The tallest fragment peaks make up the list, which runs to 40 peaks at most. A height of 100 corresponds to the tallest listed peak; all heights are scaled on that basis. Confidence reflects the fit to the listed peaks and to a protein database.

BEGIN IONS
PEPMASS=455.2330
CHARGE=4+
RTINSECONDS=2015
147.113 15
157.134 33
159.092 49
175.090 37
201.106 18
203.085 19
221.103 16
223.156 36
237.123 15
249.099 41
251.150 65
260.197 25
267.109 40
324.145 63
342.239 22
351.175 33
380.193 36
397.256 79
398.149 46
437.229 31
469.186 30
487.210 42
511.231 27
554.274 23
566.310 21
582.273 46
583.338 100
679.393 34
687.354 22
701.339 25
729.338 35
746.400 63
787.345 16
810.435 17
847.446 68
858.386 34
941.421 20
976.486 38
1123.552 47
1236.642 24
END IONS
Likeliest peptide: IAMEHLFETYWHLK, probability 0.99
Modifications: none
Monoisotopic mass: 1816.8971 Da
Error: +3.2 ppm
Share of listed intensity explained: 80%
Bonds covered: 10 of 13
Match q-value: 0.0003
Observed mass: 1816.903 Da
Specificity: one end was not made by the enzyme
Residues the ladder does not order: I1-E4
Interpreted peaks: [(147.113, "y1"), (157.134, "a2"), (159.092, "W immonium"), (175.090, "int. AM-CO"), (203.085, "int. AM"), (223.156, "int. HL-CO"), (249.099, "int. EH-H2O"), (251.150, "int. HL"), (260.197, "y2"), (267.109, "int. EH"), (324.145, "int. WH"), (380.193, "int. EHL"), (397.256, "y3"), (398.149, "int. MEH"), (437.229, "int. WHL"), (469.186, "int. AMEH"), (487.210, "int. YWH"), (511.231, "int. MEHL"), (554.274, "a5"), (566.310, "y4-NH3"), (582.273, "b5"), (583.338, "y4"), (687.354, "y10^2"), (746.400, "y5"), (847.446, "y6"), (976.486, "y7"), (1123.552, "y8"), (1236.642, "y9")]

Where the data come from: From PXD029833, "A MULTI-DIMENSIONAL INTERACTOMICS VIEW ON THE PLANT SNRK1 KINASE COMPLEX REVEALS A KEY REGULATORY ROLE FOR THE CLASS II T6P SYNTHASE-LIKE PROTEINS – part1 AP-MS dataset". Sample organism: Arabidopsis thaliana. Digestion protease: trypsin.